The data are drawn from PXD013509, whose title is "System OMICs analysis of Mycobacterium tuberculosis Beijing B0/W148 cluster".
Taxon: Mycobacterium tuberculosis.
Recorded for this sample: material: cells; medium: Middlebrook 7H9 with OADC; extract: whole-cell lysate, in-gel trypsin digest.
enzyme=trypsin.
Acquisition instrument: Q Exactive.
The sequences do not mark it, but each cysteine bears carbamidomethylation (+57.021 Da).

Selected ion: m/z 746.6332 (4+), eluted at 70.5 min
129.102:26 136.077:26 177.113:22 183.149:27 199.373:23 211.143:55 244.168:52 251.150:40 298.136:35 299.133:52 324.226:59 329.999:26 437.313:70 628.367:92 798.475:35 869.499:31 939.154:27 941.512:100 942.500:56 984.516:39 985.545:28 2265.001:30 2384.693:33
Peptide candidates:
#1 IHNQGNHELDEVITQSLADAGLPAELAK (toss-up)
Measured neutral mass: 2982.504 Da
Interpreted peaks: y6 at 628.367; y8 at 798.475; y9 at 869.499; y10 at 984.516; b2 at 251.150; y1-H2O at 129.102